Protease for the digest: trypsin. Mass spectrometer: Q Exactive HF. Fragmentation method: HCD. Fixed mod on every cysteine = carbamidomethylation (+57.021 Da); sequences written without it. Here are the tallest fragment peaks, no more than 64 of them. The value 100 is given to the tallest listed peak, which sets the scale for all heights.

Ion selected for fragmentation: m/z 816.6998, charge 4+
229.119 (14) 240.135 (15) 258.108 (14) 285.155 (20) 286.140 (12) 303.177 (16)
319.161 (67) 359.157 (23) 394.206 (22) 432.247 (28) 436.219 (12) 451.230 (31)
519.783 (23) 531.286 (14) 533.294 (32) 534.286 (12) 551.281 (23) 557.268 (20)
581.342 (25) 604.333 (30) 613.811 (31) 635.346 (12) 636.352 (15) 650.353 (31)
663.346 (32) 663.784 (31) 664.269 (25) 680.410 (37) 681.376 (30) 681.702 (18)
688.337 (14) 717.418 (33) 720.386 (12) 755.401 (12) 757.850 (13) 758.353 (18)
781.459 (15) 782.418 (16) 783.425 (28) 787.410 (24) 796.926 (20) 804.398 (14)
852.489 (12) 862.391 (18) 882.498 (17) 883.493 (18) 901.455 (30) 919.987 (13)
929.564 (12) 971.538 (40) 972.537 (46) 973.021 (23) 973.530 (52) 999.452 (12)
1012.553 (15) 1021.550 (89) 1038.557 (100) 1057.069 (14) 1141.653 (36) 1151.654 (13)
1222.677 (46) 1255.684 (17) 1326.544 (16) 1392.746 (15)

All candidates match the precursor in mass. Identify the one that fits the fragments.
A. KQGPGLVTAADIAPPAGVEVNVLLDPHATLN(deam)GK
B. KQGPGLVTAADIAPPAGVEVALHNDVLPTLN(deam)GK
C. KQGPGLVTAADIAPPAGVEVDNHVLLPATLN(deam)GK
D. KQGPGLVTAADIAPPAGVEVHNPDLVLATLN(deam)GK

D, namely KQGPGLVTAADIAPPAGVEVHNPDLVLATLN(deam)GK.

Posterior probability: 0.95
Peak annotations:
229.119,int. DI
240.135,b2-17
258.108,int. AAD
286.140,int. GVE
319.161,y3
359.157,int. TAAD
394.206,b4-17
432.247,y4
451.230,b5-17
519.783,b11^2+
533.294,y5
551.281,int. PPAGVE
581.342,b6
604.333,y6
680.410,b7
681.376,y20^3+
717.418,y7
781.459,b8
852.489,b9
929.564,y9
973.021,y19^2+
973.530,y19^2+ isotope
1012.553,y20-18^2+
1021.550,y20^2+
1038.557,b11
1057.069,y21^2+
1141.653,y11
1151.654,b12
1222.677,b13
1255.684,y12
1392.746,y13